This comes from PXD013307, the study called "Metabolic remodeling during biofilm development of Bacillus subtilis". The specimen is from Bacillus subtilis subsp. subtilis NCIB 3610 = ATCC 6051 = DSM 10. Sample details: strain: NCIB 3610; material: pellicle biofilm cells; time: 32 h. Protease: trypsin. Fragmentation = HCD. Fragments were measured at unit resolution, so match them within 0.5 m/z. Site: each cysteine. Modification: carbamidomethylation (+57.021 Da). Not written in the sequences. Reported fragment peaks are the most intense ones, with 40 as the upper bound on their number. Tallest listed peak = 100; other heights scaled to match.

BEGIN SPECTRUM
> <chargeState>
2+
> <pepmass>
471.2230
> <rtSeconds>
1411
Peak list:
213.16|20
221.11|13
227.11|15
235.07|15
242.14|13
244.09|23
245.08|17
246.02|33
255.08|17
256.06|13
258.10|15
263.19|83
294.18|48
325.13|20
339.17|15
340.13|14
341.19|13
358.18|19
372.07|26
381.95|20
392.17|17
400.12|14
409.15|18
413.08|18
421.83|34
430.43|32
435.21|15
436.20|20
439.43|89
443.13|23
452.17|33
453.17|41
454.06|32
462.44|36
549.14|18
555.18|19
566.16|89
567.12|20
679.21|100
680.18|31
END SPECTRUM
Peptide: DM(ox)INGTFK [probable, 90%]
Modified residues: oxidation on M2; Formula: C40H64N10O14S; Error: -1.0 ppm; Share of listed intensity explained: 41%; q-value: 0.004
Annotation: [(235.07, "a2"), (263.19, "b2"), (294.18, "y2"), (358.18, "b3-H2O"), (452.17, "y4"), (462.44, "precursor-H2O^2"), (566.16, "y5"), (567.12, "y5 M+1"), (679.21, "y6"), (680.18, "y6 M+1")]